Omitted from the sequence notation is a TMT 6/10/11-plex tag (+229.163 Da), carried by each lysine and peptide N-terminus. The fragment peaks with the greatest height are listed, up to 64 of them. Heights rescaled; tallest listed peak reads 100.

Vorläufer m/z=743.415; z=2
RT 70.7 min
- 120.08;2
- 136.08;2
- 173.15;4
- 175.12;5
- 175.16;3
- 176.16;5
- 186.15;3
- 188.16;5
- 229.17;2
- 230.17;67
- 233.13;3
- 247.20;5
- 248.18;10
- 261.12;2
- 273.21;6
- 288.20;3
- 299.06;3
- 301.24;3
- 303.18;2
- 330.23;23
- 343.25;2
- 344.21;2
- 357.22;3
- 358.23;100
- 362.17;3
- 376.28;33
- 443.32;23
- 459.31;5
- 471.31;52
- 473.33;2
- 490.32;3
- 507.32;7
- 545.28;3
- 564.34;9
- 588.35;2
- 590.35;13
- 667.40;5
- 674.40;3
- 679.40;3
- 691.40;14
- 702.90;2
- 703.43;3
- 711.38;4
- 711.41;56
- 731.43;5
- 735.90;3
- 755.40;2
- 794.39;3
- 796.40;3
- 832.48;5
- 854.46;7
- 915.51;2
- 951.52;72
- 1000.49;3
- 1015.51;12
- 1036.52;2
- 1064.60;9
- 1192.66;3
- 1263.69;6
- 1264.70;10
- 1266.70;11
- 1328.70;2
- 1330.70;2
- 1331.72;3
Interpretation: QIPYTM[+15.9949]MK
Match confidence: 0.98
Chemical formula: C61[13C]8H114N12[15N]2O17S2; Intensity explained: 75%; Cleavages seen: 6 of 7; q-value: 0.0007; Neutral mass: 1484.815 Da
Assigned peaks: 136.08 (Y immonium); 230.17 (cleaved tag); 330.23 (a1); 358.23 (b1); 362.17 (int(PYT)); 376.28 (y1); 443.32 (a2); 471.31 (b2); 507.32 (y2); 590.35 (y3-64); 691.40 (y4-64); 703.43 (a4); 711.41 (prec-64^2); 731.43 (b4); 755.40 (y4); 832.48 (b5); 854.46 (y5-64); 915.51 (b6-64); 951.52 (y6-64); 1015.51 (y6); 1064.60 (y7-64)

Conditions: The sample was prepared from Drosophila melanogaster. Sample details: run type: fraction series; strain: w1118; material: thorax (skeletal muscle), male; mixed conditions: age 1 week and 8 weeks; fraction: 7. The protease used was trypsin. Measured on Orbitrap Fusion (HCD).